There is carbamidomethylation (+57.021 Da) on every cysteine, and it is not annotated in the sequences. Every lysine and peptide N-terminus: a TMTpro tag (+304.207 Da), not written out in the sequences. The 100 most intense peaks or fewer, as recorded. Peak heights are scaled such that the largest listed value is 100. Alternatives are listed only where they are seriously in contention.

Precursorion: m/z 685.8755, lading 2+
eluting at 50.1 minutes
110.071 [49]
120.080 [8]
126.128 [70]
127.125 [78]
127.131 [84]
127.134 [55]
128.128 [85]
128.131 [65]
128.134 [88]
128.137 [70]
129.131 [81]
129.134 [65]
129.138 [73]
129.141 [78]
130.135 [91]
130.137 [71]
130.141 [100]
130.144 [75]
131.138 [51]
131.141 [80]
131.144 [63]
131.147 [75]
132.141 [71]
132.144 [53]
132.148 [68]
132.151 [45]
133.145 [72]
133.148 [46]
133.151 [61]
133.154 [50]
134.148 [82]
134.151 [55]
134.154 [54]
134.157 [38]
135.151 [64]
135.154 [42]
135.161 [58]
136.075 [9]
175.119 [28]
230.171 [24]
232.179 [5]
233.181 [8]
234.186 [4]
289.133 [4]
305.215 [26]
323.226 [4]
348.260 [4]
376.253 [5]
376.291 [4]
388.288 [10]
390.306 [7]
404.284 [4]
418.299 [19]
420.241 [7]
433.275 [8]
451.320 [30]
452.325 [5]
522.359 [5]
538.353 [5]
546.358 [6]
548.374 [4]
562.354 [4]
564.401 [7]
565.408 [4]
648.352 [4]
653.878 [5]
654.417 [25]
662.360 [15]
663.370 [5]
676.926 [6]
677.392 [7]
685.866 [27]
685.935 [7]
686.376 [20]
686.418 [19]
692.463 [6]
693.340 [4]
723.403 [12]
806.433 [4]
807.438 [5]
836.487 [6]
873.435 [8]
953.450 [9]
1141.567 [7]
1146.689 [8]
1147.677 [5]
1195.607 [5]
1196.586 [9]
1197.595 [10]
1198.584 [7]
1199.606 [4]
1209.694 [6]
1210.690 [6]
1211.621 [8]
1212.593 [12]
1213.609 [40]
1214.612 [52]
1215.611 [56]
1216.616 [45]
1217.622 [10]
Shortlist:
1. IMSSIQTMR, probability 0.99
PTMs: only the fixed ones
Error: -1.3 ppm
Source protein: Ephrin type-A receptor 7 (EPHA7, Q15375)
Location: 977-985
Assignments:
175.119: y1
648.352: y5
953.450: y8
418.299: b1
723.403: b4
836.487: b5
289.133: y2-NH3
390.306: a1
305.215: intact tag
126.128: reporter
127.125: reporter
127.131: reporter
127.134: reporter
128.128: reporter
128.131: reporter
128.134: reporter
128.137: reporter
129.131: reporter
129.134: reporter
129.138: reporter
129.141: reporter
130.135: reporter
130.137: reporter
130.141: reporter
130.144: reporter
131.138: reporter
131.141: reporter
131.144: reporter
131.147: reporter
132.141: reporter
132.144: reporter
132.148: reporter
132.151: reporter
133.145: reporter
133.148: reporter
133.151: reporter
133.154: reporter
134.148: reporter
134.151: reporter
134.154: reporter
134.157: reporter
135.151: reporter
135.154: reporter
135.161: reporter

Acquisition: In terms of species, the sample is from Homo sapiens. Proteins were digested with trypsin. The fragments were produced by HCD.